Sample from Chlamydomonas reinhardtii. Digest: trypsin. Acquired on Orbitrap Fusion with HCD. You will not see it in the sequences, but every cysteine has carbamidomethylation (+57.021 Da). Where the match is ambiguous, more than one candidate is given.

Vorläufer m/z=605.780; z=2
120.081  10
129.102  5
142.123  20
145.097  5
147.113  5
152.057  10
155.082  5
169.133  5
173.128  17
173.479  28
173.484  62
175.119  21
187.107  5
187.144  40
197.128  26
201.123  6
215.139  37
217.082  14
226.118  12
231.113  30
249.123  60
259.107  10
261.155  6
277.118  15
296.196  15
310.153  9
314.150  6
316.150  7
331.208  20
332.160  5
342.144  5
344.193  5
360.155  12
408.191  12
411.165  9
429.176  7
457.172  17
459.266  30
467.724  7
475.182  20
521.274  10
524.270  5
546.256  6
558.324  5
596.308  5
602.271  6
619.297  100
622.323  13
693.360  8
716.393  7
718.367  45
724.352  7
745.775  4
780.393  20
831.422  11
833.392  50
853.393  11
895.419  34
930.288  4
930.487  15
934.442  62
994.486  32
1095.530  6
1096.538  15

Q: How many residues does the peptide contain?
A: Residue count: 10.

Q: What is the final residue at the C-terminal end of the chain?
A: Arginine, i.e. R.

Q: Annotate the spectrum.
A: 175.119 y1 +R, 331.208 y3 +GV, 459.266 y4 +Q, 619.297 y5 +C, 310.153 y5++, 718.367 y6 +V, 833.392 y7 +D, 934.442 y8 +T, 467.724 y8++, 277.118 b2 +EF, 602.271 y5-NH3, 408.191 y7-H2O++, 259.107 b2-H2O, 360.155 b3-H2O, 475.182 b4-H2O, 249.123 a2, 217.082 internal TD, 316.150 internal TDV, 120.081 F immonium

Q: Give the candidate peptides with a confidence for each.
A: EFTDVCQGVR - very high, 99%
Likely co-fragmented peptide: ITVDSATLM(ox)NK [z=2] - 147.113 y1, 215.139 b2, 261.155 y2, 521.274 y4, 622.323 y5, 693.360 y6, 780.393 y7, 895.419 y8, 994.486 y9, 1095.530 y10